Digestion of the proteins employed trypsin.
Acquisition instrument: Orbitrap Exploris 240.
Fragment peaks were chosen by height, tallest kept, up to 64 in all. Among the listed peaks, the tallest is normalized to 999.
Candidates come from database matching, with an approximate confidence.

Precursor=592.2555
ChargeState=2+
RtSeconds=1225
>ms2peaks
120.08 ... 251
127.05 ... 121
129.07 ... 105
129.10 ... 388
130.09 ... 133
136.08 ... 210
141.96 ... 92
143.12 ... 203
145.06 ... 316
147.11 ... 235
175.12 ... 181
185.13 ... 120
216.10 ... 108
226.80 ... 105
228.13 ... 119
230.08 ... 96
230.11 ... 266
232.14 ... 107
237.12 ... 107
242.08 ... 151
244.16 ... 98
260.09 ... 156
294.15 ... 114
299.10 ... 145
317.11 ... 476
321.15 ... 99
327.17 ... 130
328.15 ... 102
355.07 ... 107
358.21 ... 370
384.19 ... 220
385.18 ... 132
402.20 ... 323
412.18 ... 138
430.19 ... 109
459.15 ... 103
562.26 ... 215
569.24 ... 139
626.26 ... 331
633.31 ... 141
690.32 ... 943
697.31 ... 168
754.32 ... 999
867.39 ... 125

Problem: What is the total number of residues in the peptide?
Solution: Residues: 13.

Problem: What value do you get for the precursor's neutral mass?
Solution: Subtract 1.00728 from the m/z and multiply the result by 2: 1182.496 Da.

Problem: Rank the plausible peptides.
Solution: GSDGIGAGSGMM(+15.99)K, probability 0.90; else GSDGIGAGSGM(+15.99)MK, probability 0.05

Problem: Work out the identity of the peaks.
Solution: [(147.11, "y1"), (294.15, "y2"), (569.24, "y5"), (626.26, "y6"), (697.31, "y7"), (754.32, "y8"), (145.06, "b2"), (260.09, "b3"), (317.11, "b4"), (430.19, "b5"), (129.10, "y1-H2O"), (130.09, "y1-NH3"), (562.26, "y6-CH4SO"), (690.32, "y8-CH4SO"), (127.05, "b2-H2O"), (242.08, "b3-H2O"), (299.10, "b4-H2O"), (412.18, "b5-H2O"), (402.20, "a5"), (129.07, "int GA"), (216.10, "int AGS"), (228.13, "int GIG")]

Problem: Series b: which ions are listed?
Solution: b2, b3, b4 and b5.

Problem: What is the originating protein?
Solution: Uncharacterized protein (OLEA9_A015438, A0A8S0SME3), residues 44 to 56 (other genes whose proteins hold it: 1).